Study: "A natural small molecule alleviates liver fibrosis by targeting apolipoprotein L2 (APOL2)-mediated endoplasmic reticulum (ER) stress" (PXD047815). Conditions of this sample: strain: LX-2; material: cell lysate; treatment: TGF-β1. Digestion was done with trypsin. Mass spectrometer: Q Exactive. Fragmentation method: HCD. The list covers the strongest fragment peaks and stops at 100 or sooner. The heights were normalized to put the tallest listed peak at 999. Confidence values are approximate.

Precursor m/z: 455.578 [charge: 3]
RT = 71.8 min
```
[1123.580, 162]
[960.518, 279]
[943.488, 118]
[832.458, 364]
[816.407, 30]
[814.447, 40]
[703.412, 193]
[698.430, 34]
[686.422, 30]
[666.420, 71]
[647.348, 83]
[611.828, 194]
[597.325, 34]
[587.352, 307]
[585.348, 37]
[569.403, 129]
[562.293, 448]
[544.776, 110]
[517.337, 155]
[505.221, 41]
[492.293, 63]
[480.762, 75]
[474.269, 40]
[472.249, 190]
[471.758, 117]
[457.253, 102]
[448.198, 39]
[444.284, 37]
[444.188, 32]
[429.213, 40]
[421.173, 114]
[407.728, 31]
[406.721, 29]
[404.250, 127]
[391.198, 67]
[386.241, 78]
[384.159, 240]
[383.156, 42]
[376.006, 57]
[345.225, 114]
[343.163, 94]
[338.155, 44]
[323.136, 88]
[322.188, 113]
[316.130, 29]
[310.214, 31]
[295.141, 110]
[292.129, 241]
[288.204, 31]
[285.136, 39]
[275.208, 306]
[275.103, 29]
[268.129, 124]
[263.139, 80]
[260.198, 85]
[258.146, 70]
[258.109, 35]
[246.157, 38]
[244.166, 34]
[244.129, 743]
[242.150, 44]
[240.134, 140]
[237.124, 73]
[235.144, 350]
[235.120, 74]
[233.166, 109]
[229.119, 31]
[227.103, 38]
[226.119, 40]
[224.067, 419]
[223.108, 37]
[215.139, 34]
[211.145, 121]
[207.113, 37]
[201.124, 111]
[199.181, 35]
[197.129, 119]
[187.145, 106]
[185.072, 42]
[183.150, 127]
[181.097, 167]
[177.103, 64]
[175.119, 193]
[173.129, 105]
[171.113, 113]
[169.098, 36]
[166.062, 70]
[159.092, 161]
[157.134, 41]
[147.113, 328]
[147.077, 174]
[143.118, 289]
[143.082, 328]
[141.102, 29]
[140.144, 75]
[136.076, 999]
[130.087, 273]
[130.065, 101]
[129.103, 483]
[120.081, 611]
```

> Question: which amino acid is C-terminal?
Lysine, symbol K.

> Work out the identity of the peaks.
147.113 is y1, 275.208 is y2, 404.250 is y3, 517.337 is y4, 703.412 is y5, 832.458 is y6, 960.518 is y7, 480.762 is y7^2+, 1123.580 is y8, 562.293 is y8^2+, 611.828 is y9^2+, 647.348 is y10^2+, 143.082 is b2, 242.150 is b3, 129.103 is y1-H2O, 130.087 is y1-NH3, 386.241 is y3-H2O, 814.447 is y6-H2O, 407.728 is y6-H2O^2+, 943.488 is y7-NH3, 471.758 is y7-H2O^2+, 472.249 is y7-NH3^2+, 391.198 is internal-VYQ, 421.173 is internal-YQE, 429.213 is internal-EWL, 444.188 is internal-QEW, 136.076 is imm Y, 159.092 is imm W

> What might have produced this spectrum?
* AAVYQEWLEKK | 99%

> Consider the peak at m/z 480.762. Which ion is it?
At m/z 480.762 the ion is y7^2+, which denotes the last 7 residues (QEWLEKK), charge 2+.

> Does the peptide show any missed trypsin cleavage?
1 missed: after K10.

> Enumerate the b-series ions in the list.
b2 and b3.

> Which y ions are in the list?
y1, y2, y3, y4, y5, y6, y7, y8, y9 and y10.